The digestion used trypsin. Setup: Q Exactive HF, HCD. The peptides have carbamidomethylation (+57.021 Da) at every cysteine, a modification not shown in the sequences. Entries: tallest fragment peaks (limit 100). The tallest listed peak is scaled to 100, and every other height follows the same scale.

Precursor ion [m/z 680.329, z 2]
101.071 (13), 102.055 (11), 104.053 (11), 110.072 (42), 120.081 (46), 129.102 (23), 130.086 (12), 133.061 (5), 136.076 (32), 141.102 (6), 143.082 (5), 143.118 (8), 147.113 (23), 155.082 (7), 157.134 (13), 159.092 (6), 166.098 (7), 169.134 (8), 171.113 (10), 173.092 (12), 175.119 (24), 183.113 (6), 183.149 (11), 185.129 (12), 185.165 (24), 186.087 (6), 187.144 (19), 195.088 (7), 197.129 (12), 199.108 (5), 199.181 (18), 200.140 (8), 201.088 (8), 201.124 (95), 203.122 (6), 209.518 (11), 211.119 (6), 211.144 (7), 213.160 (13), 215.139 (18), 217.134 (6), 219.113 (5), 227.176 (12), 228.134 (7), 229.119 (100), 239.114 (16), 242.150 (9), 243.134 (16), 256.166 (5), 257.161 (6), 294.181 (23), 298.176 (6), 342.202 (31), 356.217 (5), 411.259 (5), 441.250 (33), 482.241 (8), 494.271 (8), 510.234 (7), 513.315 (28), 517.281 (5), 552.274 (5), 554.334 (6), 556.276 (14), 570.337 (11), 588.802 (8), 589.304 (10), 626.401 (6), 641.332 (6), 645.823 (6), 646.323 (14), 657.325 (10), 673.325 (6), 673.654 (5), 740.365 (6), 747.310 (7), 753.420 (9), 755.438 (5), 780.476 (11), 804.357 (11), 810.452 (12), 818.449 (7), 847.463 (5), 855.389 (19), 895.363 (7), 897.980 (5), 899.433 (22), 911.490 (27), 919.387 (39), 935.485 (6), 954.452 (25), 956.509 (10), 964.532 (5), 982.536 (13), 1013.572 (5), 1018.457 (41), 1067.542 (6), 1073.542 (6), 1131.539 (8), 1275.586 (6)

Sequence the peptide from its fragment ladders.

The neutral mass calculated from the precursor m/z 680.329 and charge 2+ is 1358.643 Da.

y series | from C-terminus | start H2O + H+ (19.018):
y1 147.113: +128.095 = K
y2 294.181: +147.068 = F
y3 441.250: +147.069 = F
y4 556.276: +115.026 = perhaps D
y5 657.325: +101.049 = T
y6 804.357: +147.032 = M(+15.99)
y7 919.387: +115.030 = D
y8 1018.457: +99.070 = V
y9 1131.539: +113.082 = L/I
MH+ - last y ion: 228.11 = a gap that may be D + L/I, or E + V, or M + P (this step gives no order)

b ions read from the N-terminal end; the starting point is a proton (1.007):
b2 229.119: +228.112 = a gap that may be D + L/I, or E + V, or M + P (this step gives no order)
b3 342.202: +113.083 = L/I

Together the steps give [228.112 Da]LVDM(+15.99)T[115.026 Da]FFK, with each open stretch written as its mass. Mass does not tell L from I, so L stands for either.

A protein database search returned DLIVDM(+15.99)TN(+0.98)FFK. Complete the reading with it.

The gap of 228.112 is DL, calculated 228.111.
The gap of 115.026 is N(+0.98), calculated 115.027.
Its calculated mass is 1358.643 Da, and the precursor gives 1358.643.

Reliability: high
Peak identities: imm. M 104.053; imm. F 120.081; y_1-H2O 129.102; y_1-NH3 130.086; y_1 147.113; a_2 201.124; b_2 229.119; y_2 294.181; b_3 342.202; y_3 441.250; y_4 556.276; y_5 657.325; y_6-CH4SO 740.365; y_6 804.357; y_7-CH4SO 855.389; y_7 919.387; y_8-CH4SO 954.452; y_8 1018.457; y_9-CH4SO 1067.542; y_9 1131.539